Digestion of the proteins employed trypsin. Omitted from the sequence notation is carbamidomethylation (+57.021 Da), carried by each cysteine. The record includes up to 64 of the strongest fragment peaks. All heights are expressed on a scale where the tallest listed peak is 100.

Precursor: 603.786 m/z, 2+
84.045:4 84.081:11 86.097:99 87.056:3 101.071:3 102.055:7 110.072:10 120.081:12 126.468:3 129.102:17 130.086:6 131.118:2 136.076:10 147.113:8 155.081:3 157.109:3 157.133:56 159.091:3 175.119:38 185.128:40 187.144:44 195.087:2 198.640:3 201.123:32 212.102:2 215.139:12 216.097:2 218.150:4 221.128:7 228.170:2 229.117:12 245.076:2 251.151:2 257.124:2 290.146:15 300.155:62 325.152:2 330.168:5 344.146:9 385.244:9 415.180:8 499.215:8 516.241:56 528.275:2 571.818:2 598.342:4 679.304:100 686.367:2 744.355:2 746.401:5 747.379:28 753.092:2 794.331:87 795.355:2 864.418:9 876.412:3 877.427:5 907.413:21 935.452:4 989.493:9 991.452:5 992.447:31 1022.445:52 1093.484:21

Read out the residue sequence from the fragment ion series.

A neutral mass of 1205.557 Da follows from the precursor at m/z 603.786 with charge 2+.

Beginning at water plus a proton (19.018), read the y ions from the C-terminus:
y1 175.119: +156.101 = R
y2 290.146: +115.027 = D
y4 516.241: +226.095 = possibly E + P (order not shown)
y5 679.304: +163.063 = Y
y6 794.331: +115.027 = D
y7 907.413: +113.082 = L/I
y8 1022.445: +115.032 = D
y9 1093.484: +71.039 = A
What remains between the final y ion and the whole peptide (MH+)? 113.08 = L/I

b ions in order from the N-terminus, measured from a proton (1.007):
b2 185.128: +184.121 = possibly A + L/I (order not shown)
b3 300.155: +115.027 = D

Partial sequence: LADLDY[226.095]DR. Mass does not tell L from I, so L stands for either.

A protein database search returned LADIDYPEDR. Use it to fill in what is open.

PE accounts for the 226.095 gap (calc. 226.095).
The whole peptide comes to 1205.556 Da, against 1205.557 measured.

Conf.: 99%
What each peak is: 679.304 [y5] | 86.097 [Imm-L/I] | 794.331 [y6] | 300.155 [b3] | 157.133 [a2] | 516.241 [y4] | 1022.445 [y8] | 185.128 [b2] | 175.119 [y1] | 201.123 [int DI-CO] | 1093.484 [y9] | 907.413 [y7] | 290.146 [y2] | 229.117 [int DI] | 136.076 [Imm-Y] | 344.146 [int DID] | 499.215 [y4-NH3] | 415.180 [int ADID] | 102.055 [Imm-E] | 84.045 [Imm-E-H2O] | 157.109 [y1-H2O] | 245.076 [int ED]